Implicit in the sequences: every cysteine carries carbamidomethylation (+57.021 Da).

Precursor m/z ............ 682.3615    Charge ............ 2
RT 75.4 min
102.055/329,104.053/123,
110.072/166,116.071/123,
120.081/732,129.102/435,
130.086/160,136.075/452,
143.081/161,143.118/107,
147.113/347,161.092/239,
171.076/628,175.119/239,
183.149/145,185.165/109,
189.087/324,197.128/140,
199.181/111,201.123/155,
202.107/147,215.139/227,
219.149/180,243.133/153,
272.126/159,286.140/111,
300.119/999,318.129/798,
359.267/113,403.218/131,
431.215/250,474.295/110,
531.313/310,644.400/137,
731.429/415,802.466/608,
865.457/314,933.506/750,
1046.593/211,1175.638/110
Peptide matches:
1) STEIMASIGDLVK - near certain, 99%
Monoisotopic mass: 1362.7065 Da
Error: +1.5 ppm
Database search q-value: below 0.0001
Taxon: Ectocarpus siliculosus
Observed mass: 1362.708 Da
Residues whose order the peaks leave open: S1-T2, L11-V12
Explained peaks: y1 +K = 147.11, y3 +LV = 359.27, y4 +D = 474.30, y5 +G = 531.31, y6 +I = 644.40, y7 +S = 731.43, y8 +A = 802.47, y9 +M = 933.51, y10 +I = 1046.59, y11 +E = 1175.64, b2 +ST = 189.09, b3 +E = 318.13, b4 +I = 431.22, y1-H2O = 129.10, y1-NH3 = 130.09, b2-H2O = 171.08, b3-H2O = 300.12, a2 = 161.09, a4 = 403.22, SI internal = 201.12, EI-CO internal = 215.14, EI internal = 243.13, IGD internal = 286.14, Imm-E = 102.06, Imm-M = 104.05

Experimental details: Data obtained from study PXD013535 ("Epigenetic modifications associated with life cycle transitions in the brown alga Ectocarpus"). Sample from Ectocarpus siliculosus. Sample details: strain: Ec32; material: histones from isolated nuclei; extract: acid-extracted histones, SDS-PAGE gel band, protease digest. Proteolysis was carried out with trypsin. Mass spectrometer Q Exactive HF-X, fragmentation HCD.